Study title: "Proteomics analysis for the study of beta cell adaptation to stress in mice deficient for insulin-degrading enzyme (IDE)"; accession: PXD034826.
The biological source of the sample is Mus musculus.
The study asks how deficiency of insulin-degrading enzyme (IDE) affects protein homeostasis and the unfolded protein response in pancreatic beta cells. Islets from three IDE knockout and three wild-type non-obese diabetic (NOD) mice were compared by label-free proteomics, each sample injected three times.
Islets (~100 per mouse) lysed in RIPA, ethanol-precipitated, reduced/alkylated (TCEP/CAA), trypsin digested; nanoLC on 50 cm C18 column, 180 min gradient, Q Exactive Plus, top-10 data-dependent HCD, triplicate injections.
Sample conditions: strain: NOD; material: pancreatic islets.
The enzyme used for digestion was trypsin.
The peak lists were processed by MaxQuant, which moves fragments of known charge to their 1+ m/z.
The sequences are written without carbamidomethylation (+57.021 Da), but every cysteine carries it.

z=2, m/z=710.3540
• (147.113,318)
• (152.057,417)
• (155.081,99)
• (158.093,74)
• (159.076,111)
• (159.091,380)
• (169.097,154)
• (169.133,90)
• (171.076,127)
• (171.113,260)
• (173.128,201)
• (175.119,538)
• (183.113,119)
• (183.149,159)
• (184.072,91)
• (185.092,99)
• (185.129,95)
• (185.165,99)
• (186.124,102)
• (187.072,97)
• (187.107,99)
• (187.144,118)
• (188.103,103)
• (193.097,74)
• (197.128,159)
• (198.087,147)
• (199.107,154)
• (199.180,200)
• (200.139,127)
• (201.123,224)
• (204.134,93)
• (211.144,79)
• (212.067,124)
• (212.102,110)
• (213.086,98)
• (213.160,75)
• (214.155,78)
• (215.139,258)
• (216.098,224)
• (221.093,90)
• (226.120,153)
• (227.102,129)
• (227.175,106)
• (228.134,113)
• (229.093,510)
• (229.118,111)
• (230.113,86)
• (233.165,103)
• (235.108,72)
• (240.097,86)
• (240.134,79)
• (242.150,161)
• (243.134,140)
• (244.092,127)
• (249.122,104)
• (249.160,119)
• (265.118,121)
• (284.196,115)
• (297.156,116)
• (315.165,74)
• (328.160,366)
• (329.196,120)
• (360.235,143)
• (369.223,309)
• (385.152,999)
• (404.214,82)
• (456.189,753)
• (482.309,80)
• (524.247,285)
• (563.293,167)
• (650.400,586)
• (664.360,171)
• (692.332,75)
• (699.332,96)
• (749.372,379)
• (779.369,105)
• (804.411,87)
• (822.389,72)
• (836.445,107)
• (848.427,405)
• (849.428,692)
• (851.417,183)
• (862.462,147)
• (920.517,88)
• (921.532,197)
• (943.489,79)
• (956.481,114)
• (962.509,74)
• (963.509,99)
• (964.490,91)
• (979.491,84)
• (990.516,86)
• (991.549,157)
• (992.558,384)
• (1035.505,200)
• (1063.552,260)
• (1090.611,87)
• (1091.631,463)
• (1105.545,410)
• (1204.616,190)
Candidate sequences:
* NTVDQIWSFGPR (confident, 99%)
Modifications: none; Calculated monoisotopic mass: 1418.6943 Da; Bond coverage: 8 of 11; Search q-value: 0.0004; Protein match: Elongation factor-like GTPase 1 (Efl1, Q8C0D5); Location: 818-829; Species: Mus musculus; Neutral mass: 1418.693 Da
Ion assignments:
| m/z | ion |
|---|---|
| 175.119 | y1 |
| 329.196 | y3 |
| 563.293 | y5 |
| 749.372 | y6 |
| 862.462 | y7 |
| 990.516 | y8 |
| 1105.545 | y9 |
| 1204.616 | y10 |
| 216.098 | b2 |
| 315.165 | b3 |
| 158.093 | y1-NH3 |
| 198.087 | b2-H2O |
| 297.156 | b3-H2O |
| 188.103 | a2 |
| 159.091 | Imm-W |